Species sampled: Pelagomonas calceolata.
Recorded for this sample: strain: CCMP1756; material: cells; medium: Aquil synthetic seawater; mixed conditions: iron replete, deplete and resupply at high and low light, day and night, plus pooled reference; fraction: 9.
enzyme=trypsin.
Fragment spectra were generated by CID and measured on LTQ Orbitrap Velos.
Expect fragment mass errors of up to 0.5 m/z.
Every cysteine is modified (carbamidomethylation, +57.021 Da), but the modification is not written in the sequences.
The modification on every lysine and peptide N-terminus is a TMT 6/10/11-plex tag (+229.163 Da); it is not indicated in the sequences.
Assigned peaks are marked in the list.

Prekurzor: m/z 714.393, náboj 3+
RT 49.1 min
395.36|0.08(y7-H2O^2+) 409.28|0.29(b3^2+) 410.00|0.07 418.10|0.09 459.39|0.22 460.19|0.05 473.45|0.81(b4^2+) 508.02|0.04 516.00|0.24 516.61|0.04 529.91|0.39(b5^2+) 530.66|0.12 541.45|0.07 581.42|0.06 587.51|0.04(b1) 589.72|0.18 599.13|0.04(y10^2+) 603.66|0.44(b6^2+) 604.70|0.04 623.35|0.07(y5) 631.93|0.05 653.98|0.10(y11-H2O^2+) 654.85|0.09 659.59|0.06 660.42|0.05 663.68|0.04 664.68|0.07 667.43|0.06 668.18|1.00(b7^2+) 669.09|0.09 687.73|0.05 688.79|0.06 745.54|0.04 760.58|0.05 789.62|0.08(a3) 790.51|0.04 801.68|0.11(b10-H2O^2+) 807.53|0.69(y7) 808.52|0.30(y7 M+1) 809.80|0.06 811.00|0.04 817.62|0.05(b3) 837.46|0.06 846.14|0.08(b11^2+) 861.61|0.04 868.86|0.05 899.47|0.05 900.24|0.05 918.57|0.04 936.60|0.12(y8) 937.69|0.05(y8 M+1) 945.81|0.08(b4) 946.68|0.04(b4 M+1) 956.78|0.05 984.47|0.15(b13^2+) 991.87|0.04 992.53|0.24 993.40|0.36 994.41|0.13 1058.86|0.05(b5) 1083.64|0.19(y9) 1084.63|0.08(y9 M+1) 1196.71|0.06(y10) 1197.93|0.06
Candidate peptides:
#1 KTEQIFEPSTAFER 0.99
Mods: only the fixed ones; Molecular formula: C91[13C]8H155N21[15N]2O29; Calculated mass: 2140.1570 Da; Matched intensity: 63%; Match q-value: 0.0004; Protein: SHOCT domain-containing protein (PECAL_2P13350, A0A8J2WZN4); Residues: 52-65; Species: Pelagomonas calceolata; Order not fixed by the main ion series: T2-E3, P8-S9, T10-A11, F12-E13